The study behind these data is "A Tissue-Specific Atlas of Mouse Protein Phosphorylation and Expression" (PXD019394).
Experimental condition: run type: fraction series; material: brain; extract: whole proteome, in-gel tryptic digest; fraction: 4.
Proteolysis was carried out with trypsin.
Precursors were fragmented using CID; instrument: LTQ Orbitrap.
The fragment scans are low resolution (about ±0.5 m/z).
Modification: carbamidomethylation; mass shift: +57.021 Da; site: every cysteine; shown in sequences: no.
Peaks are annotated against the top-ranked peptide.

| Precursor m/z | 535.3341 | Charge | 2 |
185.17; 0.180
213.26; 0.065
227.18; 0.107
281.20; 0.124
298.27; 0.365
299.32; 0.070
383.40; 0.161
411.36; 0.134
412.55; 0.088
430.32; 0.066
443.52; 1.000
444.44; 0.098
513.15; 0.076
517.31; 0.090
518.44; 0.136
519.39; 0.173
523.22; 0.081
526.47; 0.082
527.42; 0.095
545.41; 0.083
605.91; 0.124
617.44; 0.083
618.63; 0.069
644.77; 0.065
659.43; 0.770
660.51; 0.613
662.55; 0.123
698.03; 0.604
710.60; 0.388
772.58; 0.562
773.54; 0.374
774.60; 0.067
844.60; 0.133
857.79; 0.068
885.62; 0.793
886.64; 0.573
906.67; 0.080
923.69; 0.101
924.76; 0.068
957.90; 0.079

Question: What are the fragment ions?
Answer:
185.17  b2
281.20  b3-NH3
298.27  b3
383.40  a4
411.36  b4
430.32  y4
443.52  y8^2
526.47  parent-H2O^2
545.41  y5
659.43  y6
772.58  y7
885.62  y8
886.64  y8 isotope
906.67  b9-NH3
923.69  b9
924.76  b9 isotope

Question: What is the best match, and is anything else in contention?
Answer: LALLNDALVK 0.99

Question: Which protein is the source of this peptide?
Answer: BAI1-associated protein 3 (Baiap3, Q80TT2), residues 865 to 874.